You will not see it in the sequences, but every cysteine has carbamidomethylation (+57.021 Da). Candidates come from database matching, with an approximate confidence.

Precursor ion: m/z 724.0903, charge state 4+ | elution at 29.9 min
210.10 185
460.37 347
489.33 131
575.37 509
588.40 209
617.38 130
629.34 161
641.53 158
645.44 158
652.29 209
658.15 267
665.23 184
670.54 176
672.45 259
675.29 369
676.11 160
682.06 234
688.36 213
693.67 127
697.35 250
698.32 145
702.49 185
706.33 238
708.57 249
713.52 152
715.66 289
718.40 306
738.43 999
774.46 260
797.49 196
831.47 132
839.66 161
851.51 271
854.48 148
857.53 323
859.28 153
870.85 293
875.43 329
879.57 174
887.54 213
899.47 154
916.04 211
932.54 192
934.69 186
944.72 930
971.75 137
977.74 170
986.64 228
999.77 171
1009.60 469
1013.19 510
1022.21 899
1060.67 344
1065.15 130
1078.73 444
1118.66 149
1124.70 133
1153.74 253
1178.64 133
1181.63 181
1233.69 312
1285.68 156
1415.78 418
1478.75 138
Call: KSSSVVGETMGDYHPHGDSAIYDTLAR
Confidence in the match: 99%
Modified residues: none | Chemical formula: C123H189N35O44S | Calculated mass: 2892.3348 Da | Mass error: -0.9 ppm | Share of listed intensity explained: 55% | Bonds covered: 17 of 26 | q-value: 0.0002 | Neutral mass: 2892.332 Da | Order taken from the database: K1-V5, Y13-H14, P15-H16, T24-R27
Labelled peaks:
y4	460.37
y5	575.37
y6	738.43
y7	851.51
y9	1009.60
y10	1124.70
y11	1181.63
y13	1415.78
y13^2	708.57
y16^2	916.04
y17^2	944.72
y19^2	1060.67
y21^2	1153.74
b5	489.33
b6	588.40
b7	645.44
b8	774.46
b9	875.43
b12	1178.64
b14	1478.75
b19^2	986.64
b19^3	658.15
b20^2	1022.21
b21^2	1078.73
b20-18^2	1013.19
a7	617.38

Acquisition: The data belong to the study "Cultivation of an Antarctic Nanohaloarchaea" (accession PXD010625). Sample conditions: run type: fraction series; organism: Candidatus Nanohaloarchaeum antarcticus with Halorubrum lacusprofundi (enrichment co-culture); material: cells (whole cell protein extract); extract: SDS-PAGE gel slice, in-gel trypsin digest; fraction: gel slice 95-175 kDa. The protease used was trypsin. What were the spectra measured on? Orbitrap Fusion Lumos. MS2 resolution: low (0.5 m/z tolerance).